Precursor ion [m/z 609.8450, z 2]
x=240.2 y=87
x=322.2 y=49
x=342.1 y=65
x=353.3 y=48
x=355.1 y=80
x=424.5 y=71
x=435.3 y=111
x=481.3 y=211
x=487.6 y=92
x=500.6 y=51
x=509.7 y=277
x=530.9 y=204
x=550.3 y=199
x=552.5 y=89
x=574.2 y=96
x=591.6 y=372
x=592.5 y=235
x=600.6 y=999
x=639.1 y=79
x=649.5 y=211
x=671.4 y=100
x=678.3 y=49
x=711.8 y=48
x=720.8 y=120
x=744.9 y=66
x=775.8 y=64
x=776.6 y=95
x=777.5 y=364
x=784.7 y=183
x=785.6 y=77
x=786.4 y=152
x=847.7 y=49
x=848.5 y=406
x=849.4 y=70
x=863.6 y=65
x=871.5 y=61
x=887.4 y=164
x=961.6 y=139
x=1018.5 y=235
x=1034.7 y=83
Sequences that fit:
#1 ASVLAQVDIHR(+10), 99%
Monoisotopic mass: 1217.6756 Da
Backbone bonds with an ion: 9 of 10
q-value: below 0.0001
Source protein: 3-hydroxy-3-methylglutaryl coenzyme A reductase (mvaA, A0A0H3KAM7)
Location: 247-257
Observed mass: 1217.675 Da
Fragment matches: 322.2 (y2), 435.3 (y3), 550.3 (y4), 649.5 (y5), 777.5 (y6), 848.5 (y7), 961.6 (y8), 481.3 (y8++), 530.9 (y9++), 1034.7 (b10), 240.2 (b3-H2O), 353.3 (b4-H2O), 600.6 (prec-H2O++), 849.4 (y7 13C)

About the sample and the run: The sample originates from Staphylococcus aureus subsp. aureus str. Newman. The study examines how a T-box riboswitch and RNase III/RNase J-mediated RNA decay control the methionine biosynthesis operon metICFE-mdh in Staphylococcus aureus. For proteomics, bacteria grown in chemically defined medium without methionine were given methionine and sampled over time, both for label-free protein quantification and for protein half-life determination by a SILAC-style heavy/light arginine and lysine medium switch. Sample details: strain: Newman; material: cells; medium: chemically defined medium without methionine; treatment: methionine addition after methionine deprivation; dose: 10 mM methionine. Enzyme: trypsin. Low-resolution MS/MS; allow 0.5 m/z on fragment masses.